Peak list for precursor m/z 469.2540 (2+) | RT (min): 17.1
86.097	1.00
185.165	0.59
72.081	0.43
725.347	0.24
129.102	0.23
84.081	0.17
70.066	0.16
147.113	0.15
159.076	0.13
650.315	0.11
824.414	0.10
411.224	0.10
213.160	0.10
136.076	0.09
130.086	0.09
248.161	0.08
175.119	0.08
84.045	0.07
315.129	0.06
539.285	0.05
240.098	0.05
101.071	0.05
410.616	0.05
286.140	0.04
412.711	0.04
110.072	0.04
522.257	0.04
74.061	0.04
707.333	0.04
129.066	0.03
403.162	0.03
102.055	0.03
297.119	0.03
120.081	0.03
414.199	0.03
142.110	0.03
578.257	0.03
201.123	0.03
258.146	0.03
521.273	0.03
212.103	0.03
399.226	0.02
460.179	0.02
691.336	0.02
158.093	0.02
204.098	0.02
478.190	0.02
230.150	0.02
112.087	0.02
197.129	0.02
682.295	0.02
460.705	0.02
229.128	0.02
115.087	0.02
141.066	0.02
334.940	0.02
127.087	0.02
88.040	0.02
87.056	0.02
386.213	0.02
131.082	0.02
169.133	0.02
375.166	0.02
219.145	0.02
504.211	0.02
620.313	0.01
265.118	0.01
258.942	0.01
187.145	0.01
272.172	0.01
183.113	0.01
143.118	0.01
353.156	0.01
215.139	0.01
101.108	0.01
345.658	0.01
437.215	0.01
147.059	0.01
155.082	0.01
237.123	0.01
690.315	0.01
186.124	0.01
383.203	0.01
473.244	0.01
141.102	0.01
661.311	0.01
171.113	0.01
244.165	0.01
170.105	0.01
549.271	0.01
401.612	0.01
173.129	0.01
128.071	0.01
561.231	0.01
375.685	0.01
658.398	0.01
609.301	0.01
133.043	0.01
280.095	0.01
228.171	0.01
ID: LVE[Carbamidomethyl]QYTK
Estimated confidence: probable, 90%
Calculated monoisotopic mass: 936.4916 Da; Precursor mass error: +1.9 ppm; Matched intensity: 71%; Bonds covered: 6 of 6; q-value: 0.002; Protein match: Splicing factor 3A subunit 1 (SF3A1, Q15459); Residues: 211-217; Organism: Homo sapiens; Observed mass: 936.493 Da
Assignments: y1 (147.113) | y2 (248.161) | y3 (411.224) | y4 (539.285) | y5 (725.347) | y6 (824.414) | y6 2+ (412.711) | b2 (213.160) | b3 (399.226) | y1-H2O (129.102) | y1-NH3 (130.086) | y2-H2O (230.150) | y4-H2O (521.273) | y4-NH3 (522.257) | y5-H2O (707.333) | a2 (185.165) | internal YT-CO (237.123) | internal VE[Carbamidomethyl]-CO (258.146) | internal YT (265.118) | internal VE[Carbamidomethyl] (286.140) | internal E[Carbamidomethyl]Q-H2O (297.119) | internal E[Carbamidomethyl]Q (315.129) | internal VE[Carbamidomethyl]Q (414.199) | internal E[Carbamidomethyl]QY (478.190) | Imm-V (72.081) | Imm-T (74.061) | Imm-Q-NH3 (84.045) | Imm-K-NH3 (84.081) | Imm-L/I (86.097) | Imm-Q (101.071) | Imm-K (101.108) | Imm-Y (136.076)

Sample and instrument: The sample under study is from Homo sapiens. Experimental condition: treatment: bait: biotinylated LINC00955 RNA probe. Proteins were proteolysed with trypsin. Which instrument and fragmentation? Q Exactive HF and HCD.